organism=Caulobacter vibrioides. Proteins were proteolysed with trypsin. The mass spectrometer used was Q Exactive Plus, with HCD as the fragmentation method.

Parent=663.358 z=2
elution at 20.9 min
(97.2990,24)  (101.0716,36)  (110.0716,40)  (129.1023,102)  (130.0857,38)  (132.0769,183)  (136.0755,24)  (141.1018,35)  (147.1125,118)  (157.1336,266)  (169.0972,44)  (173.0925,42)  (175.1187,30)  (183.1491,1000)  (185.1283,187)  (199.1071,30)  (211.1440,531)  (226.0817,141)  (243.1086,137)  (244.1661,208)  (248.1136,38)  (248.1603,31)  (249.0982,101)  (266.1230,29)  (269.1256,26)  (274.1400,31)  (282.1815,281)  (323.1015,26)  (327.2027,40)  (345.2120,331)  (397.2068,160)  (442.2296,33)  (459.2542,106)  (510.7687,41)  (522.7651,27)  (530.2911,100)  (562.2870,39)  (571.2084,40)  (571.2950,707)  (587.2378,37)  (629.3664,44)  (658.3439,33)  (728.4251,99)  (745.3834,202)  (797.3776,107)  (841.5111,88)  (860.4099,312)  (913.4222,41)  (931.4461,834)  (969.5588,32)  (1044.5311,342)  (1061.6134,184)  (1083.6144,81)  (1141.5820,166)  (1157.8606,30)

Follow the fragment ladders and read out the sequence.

The 2+ precursor ion, m/z 663.358, has neutral mass 1324.701 Da.

The y-ion series, read from the C-terminus, with a start of 19.018 (water plus a proton):
y1 147.1125: +128.0947 = K
y2 248.1603: +101.0478 = T
y3 345.2120: +97.0517 = P
y4 459.2542: +114.0422 = N
y5 530.2911: +71.0369 = A
y6 658.3439: +128.0528 = Q
y7 745.3834: +87.0395 = S
y8 860.4099: +115.0265 = D
y9 931.4461: +71.0362 = A
y10 1044.5311: +113.0850 = L/I
y11 1141.5820: +97.0509 = P
Gap between the last y ion and the whole peptide (MH+): 184.13 = a gap that may be A + L/I (this step gives no order)

Take a proton (1.007) as the start and read the b series from the N-terminus:
b2 185.1283: +184.1210 = a gap that may be A + L/I (this step gives no order)
b3 282.1815: +97.0532 = P

These steps get as far as <gap 184.1210>PLADSQANPTK, leaving the gaps open. Any L could be I.

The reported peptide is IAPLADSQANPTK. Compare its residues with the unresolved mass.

- IA: calculated 184.121, observed 184.1210
The whole peptide comes to 1324.699 Da, against 1324.701 measured.

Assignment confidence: 0.99
Marked peaks: 147.11 is y1 +K, 248.16 is y2 +T, 345.21 is y3 +P, 459.25 is y4 +N, 530.29 is y5 +A, 658.34 is y6 +Q, 745.38 is y7 +S, 860.41 is y8 +D, 931.45 is y9 +A, 1044.53 is y10 +L, 522.77 is y10 2+, 1141.58 is y11 +P, 571.30 is y11 2+, 185.13 is b2 +IA, 282.18 is b3 +P, 129.10 is y1-H2O, 130.09 is y1-NH3, 327.20 is y3-H2O, 442.23 is y4-NH3, 562.29 is y11-H2O 2+, 157.13 is a2, 141.10 is int AP-CO, 169.10 is int AP, 183.15 is int PL-CO, 199.11 is int PT, 211.14 is int PL, 397.21 is int PLAD, 101.07 is Q immonium